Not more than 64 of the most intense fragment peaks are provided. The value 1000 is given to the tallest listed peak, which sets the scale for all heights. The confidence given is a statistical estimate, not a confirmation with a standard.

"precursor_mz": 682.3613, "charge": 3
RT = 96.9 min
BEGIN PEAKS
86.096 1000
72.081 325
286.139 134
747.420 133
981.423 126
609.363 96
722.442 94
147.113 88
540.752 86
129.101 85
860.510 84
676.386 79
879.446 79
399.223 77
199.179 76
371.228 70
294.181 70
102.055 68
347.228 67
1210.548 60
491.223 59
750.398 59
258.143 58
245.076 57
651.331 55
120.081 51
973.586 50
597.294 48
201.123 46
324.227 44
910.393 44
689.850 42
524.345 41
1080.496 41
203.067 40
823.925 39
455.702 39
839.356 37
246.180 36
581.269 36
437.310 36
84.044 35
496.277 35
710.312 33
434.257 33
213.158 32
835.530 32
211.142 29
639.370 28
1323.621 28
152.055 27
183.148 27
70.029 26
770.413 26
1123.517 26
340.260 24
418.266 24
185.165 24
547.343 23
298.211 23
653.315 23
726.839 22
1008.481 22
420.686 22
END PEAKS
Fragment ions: 147.113 -> y1+ +K, 294.181 -> y2+ +F, 651.331 -> y5+ +DEL, 750.398 -> y6+ +V, 879.446 -> y7+ +E, 1008.481 -> y8+ +E, 1123.517 -> y9+ +D, 1210.548 -> y10+ +S, 1323.621 -> y11+ +L, 823.925 -> y14++ +PII, 286.139 -> b3+ +N[+0.9840]GL, 399.223 -> b4+ +L, 496.277 -> b5+ +P, 609.363 -> b6+ +I, 722.442 -> b7+ +I, 835.530 -> b8+ +L, 129.101 -> y1-H2O+, 653.315 -> y11-H2O++, 258.143 -> a3+, 371.228 -> a4+, 183.148 -> int. LP-CO, 201.123 -> int. LS, 203.067 -> int. SD, 211.142 -> int. LP, 245.076 -> int. DE, 324.227 -> int. LLP, 340.260 -> int. IIL, 437.310 -> int. LLPI, 524.345 -> int. PIILS, 639.370 -> int. PIILSD, 72.081 -> imm(V), 84.044 -> imm(E-H2O), 86.096 -> imm(L/I), 102.055 -> imm(E), 120.081 -> imm(F)
Proposed peptides: {"N[+0.9840]GLLPIILSDEEVDELFK": "95%"}
PTMs: deamidation on N1 | Intensity explained: 69% | Cleavages seen: 13 of 17 | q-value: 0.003 | Protein: 3-isopropylmalate dehydratase small subunit (leuD, A0ABR6VD09) | Position in protein: 123-140 | Protein's organism: Pseudomonas taiwanensis | Order not shown by the fragments: N1-L3, D14-L16

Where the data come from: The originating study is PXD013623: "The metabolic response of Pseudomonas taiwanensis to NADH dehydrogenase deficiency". Species of origin: Pseudomonas taiwanensis. Recorded for this sample: strain: VLB120; material: cells. Enzyme used for proteolysis: trypsin. The instrument in this experiment was 6550 iFunnel Q-TOF LC/MS.